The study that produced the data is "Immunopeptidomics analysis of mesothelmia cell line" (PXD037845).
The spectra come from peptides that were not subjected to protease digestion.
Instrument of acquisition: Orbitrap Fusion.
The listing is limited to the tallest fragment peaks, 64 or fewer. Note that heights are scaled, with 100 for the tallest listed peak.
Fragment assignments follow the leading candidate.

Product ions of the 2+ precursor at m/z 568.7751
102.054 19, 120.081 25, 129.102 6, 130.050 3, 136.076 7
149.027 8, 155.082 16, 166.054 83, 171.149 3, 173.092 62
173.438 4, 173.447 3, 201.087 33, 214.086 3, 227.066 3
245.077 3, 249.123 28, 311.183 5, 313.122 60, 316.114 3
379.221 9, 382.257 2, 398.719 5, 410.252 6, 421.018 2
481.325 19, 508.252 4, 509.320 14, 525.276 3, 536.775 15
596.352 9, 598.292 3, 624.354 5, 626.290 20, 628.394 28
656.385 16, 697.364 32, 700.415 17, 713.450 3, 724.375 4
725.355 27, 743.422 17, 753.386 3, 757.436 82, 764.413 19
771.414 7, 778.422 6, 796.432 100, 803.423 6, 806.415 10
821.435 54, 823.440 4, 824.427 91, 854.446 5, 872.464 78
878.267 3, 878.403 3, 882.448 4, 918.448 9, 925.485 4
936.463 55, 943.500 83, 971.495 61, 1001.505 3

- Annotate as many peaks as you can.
  y1 at 166.054; y2 at 313.122; y6 at 764.413; y7 at 821.435; y8 at 936.463; b2 at 201.087; b3 at 316.114; b6 at 626.290; b7 at 725.355; b8 at 824.427; b9 at 971.495; y2-CH4SO at 249.123; y6-CH4SO at 700.415; y7-CH4SO at 757.436; y8-CH4SO at 872.464; y8-H2O at 918.448; y9-CH4SO at 1001.505; b8-H2O at 806.415; a2 at 173.092; a6 at 598.292; a7 at 697.364; a8 at 796.432; a9 at 943.500; parent-CH4SO^2 at 536.775; int(GP) at 155.082; int(ED-H2O) at 227.066; int(ED) at 245.077; int(GPR) at 311.183; int(GPRV) at 410.252; immonium E at 102.054; immonium F at 120.081

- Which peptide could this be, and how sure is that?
  AEDGPRVVFM(ox) (prob. 99%)

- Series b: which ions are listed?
  b2, b3, b6, b7, b8 and b9.

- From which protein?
  Aspartate beta-hydroxylase domain-containing protein 2 (ASPHD2, Q6ICH7), residues 336 to 345.